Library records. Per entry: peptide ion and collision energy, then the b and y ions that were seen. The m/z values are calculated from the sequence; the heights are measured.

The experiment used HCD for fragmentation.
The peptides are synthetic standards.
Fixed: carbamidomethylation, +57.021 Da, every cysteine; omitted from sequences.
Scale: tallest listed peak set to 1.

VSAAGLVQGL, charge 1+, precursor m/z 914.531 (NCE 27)
499.287 = 1.000 <b6>
598.356 = 0.520 <b7>
317.182 = 0.240 <y3>
726.414 = 0.240 <b8>
386.203 = 0.170 <b5>
416.250 = 0.170 <y4>
783.436 = 0.130 <b9>
657.393 = 0.090 <y7>
728.430 = 0.080 <y8>
329.182 = 0.070 <b4>
586.356 = 0.050 <y6>
258.145 = 0.040 <b3>
132.102 = 0.030 <y1>
529.334 = 0.030 <y5>

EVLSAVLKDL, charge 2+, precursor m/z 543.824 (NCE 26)
745.445 = 1.000 <y7>
858.529 = 0.810 <y8>
229.118 = 0.710 <b2>
488.308 = 0.590 <y4>
658.413 = 0.540 <y6>
587.376 = 0.530 <y5>
375.224 = 0.460 <y3>
247.129 = 0.230 <y2>
429.768 = 0.200 <y8++>
342.202 = 0.150 <b3>
599.340 = 0.110 <b6>
955.546 = 0.110 <b9>
132.102 = 0.100 <y1>
500.271 = 0.060 <b5>
712.424 = 0.060 <b7>
373.226 = 0.050 <y7++>
420.763 = 0.050 <b8++>
840.519 = 0.050 <b8>
429.234 = 0.040 <b4>
478.277 = 0.020 <b9++>
957.598 = 0.010 <y9>

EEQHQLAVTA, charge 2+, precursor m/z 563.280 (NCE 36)
191.103 = 1.000 <y2>
836.390 = 0.690 <b7>
652.269 = 0.500 <b5>
765.353 = 0.400 <b6>
524.210 = 0.170 <b4>
935.458 = 0.120 <b8>
383.180 = 0.050 <b6++>
326.638 = 0.030 <b5++>
387.151 = 0.030 <b3>
259.092 = 0.020 <b2>
290.171 = 0.020 <y3>

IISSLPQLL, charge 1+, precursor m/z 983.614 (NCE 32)
470.297 = 1.000 <y4>
227.175 = 0.180 <b2>
401.239 = 0.170 <b4>
373.245 = 0.090 <y3>
314.207 = 0.060 <b3>
583.381 = 0.060 <y5>
514.324 = 0.050 <b5>
739.435 = 0.040 <b7>
132.102 = 0.020 <y1>
245.186 = 0.020 <y2>
852.519 = 0.020 <b8>

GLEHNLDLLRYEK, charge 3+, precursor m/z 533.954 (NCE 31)
650.854 = 1.000 <y10++>
715.375 = 0.740 <y11++>
411.248 = 0.640 <y6++>
727.375 = 0.450 <b12++>
582.325 = 0.440 <y9++>
171.113 = 0.410 <b2>
779.368 = 0.330 <b7>
147.113 = 0.260 <y1>
708.404 = 0.210 <y5>
821.488 = 0.150 <y6>
936.515 = 0.150 <y7>
581.322 = 0.130 <b10++>
595.320 = 0.130 <y4>
437.214 = 0.120 <b4>
551.257 = 0.120 <b5>
1163.642 = 0.120 <y9>
525.303 = 0.100 <y8++>
662.854 = 0.100 <b11++>
892.452 = 0.070 <b8>
1049.599 = 0.070 <y8>
439.219 = 0.060 <y3>
468.761 = 0.060 <y7++>
664.341 = 0.060 <b6>
390.188 = 0.050 <b7++>
300.155 = 0.040 <b3>
354.706 = 0.040 <y5++>
503.272 = 0.030 <b9++>
276.155 = 0.020 <y2>
446.730 = 0.010 <b8++>

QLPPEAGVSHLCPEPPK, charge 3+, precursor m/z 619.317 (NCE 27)
807.901 = 1.000 <y15++>
759.375 = 0.230 <y14++>
341.218 = 0.120 <y3>
242.150 = 0.070 <b2>
646.327 = 0.040 <y12++>
567.314 = 0.030 <y5>
610.808 = 0.030 <y11++>
710.848 = 0.030 <y13++>
727.344 = 0.030 <y6>
244.166 = 0.020 <y2>
840.428 = 0.020 <y7>
1064.519 = 0.020 <y9>

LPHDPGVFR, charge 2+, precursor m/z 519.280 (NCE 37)
575.330 = 1.000 <y5>
414.212 = 0.180 <y7++>
690.357 = 0.090 <y6>
462.738 = 0.080 <y8++>
175.119 = 0.070 <y1>
463.230 = 0.040 <b4>
827.416 = 0.040 <y7>
211.144 = 0.020 <b2>
348.203 = 0.020 <b3>
478.277 = 0.020 <y4>

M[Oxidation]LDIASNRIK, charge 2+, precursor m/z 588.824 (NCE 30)
688.410 = 1.000 <y6>
916.521 = 0.890 <y8>
376.154 = 0.650 <b3>
801.494 = 0.590 <y7>
261.127 = 0.580 <b2>
617.373 = 0.480 <y5>
147.113 = 0.380 <y1>
458.764 = 0.140 <y8++>
1029.605 = 0.140 <y9>
260.197 = 0.130 <y2>
401.251 = 0.100 <y7++>
530.341 = 0.090 <y4>
459.229 = 0.070 <b8++>
416.298 = 0.040 <y3>

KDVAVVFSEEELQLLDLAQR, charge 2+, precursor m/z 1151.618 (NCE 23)
612.372 = 1.000 <b6>
513.303 = 0.916 <b5>
602.326 = 0.868 <y5>
487.299 = 0.783 <y4>
759.440 = 0.687 <b7>
374.215 = 0.578 <y3>
956.552 = 0.542 <y8>
828.494 = 0.518 <y7>
715.410 = 0.482 <y6>
846.472 = 0.313 <b8>
1069.636 = 0.301 <y9>
1198.679 = 0.301 <y10>
1104.557 = 0.289 <b10>
975.515 = 0.277 <b9>
303.178 = 0.265 <y2>
343.198 = 0.253 <b3>
175.119 = 0.241 <y1>
1233.600 = 0.217 <b11>
1346.684 = 0.217 <b12>
1327.722 = 0.193 <y11>
414.235 = 0.181 <b4>
1087.571 = 0.120 <y19++>
1456.764 = 0.108 <y12>
244.129 = 0.084 <b2>
1474.742 = 0.084 <b13>
1543.796 = 0.084 <y13>

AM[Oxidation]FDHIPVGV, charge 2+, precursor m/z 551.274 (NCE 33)
731.318 = 1.000 <b6>
175.108 = 0.590 <y2>
618.234 = 0.500 <b5>
371.229 = 0.280 <y4>
118.086 = 0.270 <y1>
927.439 = 0.210 <b8>
366.163 = 0.160 <b6++>
414.689 = 0.140 <b7++>
219.080 = 0.110 <b2>
828.371 = 0.110 <b7>
984.461 = 0.090 <b9>
274.176 = 0.070 <y3>
883.467 = 0.040 <y8>
309.621 = 0.030 <b5++>
481.175 = 0.030 <b4>
484.313 = 0.030 <y5>

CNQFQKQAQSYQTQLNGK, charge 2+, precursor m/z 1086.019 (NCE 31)
403.139 = 1.000 <b3>
318.177 = 0.894 <y3>
431.261 = 0.766 <y4>
1237.617 = 0.724 <y11>
550.208 = 0.702 <b4>
660.367 = 0.702 <y6>
1038.521 = 0.638 <y9>
1365.676 = 0.511 <y12>
934.420 = 0.468 <b7>
678.266 = 0.447 <b5>
1133.516 = 0.426 <b9>
275.081 = 0.404 <b2>
788.426 = 0.383 <y7>
1005.457 = 0.362 <b8>
1166.580 = 0.362 <y10>
806.361 = 0.340 <b6>
204.134 = 0.319 <y2>
559.320 = 0.298 <y5>
951.489 = 0.298 <y8>
1493.771 = 0.170 <y13>
1220.548 = 0.128 <b10>
1511.670 = 0.128 <b12>
806.862 = 0.106 <b13++>
927.434 = 0.106 <b15++>

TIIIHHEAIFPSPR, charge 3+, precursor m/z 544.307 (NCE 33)
456.257 = 1.000 <y4>
708.891 = 0.870 <y12++>
595.807 = 0.730 <y10++>
215.139 = 0.530 <b2>
603.325 = 0.480 <y5>
916.489 = 0.380 <y8>
527.277 = 0.370 <y9++>
1053.548 = 0.360 <y9>
458.256 = 0.330 <b8++>
787.446 = 0.280 <y7>
228.632 = 0.200 <y4++>
652.349 = 0.200 <y11++>
716.409 = 0.180 <y6>
915.505 = 0.130 <b8>
422.737 = 0.100 <b7++>
359.204 = 0.090 <y3>
272.172 = 0.080 <y2>
302.166 = 0.080 <y5++>
328.223 = 0.080 <b3>
514.798 = 0.070 <b9++>
1028.589 = 0.070 <b9>
175.119 = 0.060 <y1>
765.433 = 0.050 <y13++>
1190.607 = 0.050 <y10>
844.468 = 0.040 <b7>
715.425 = 0.030 <b6>
358.216 = 0.010 <b6++>